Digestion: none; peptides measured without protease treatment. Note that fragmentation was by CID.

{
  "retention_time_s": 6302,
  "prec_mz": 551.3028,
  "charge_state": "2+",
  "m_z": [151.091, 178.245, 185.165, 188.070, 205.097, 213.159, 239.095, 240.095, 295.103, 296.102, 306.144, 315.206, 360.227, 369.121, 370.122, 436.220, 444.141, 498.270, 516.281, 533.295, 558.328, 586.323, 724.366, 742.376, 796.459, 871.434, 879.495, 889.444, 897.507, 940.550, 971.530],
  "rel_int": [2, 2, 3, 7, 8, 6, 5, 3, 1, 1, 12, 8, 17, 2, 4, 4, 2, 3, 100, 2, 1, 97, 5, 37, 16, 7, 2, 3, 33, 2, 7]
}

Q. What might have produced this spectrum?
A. VLFPEPLTW
Confidence: 0.99

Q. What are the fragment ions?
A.
205.10 y1
306.14 y2
516.28 y4
742.38 y6
889.44 y7
213.16 b2
360.23 b3
586.32 b5
796.46 b7
897.51 b8
498.27 y4-18
724.37 y6-18
871.43 y7-18
879.50 b8-18
185.17 a2
558.33 a5

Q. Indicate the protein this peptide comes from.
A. Monoacylglycerol lipase ABHD2 (ABHD2, P08910), residues 384 to 392.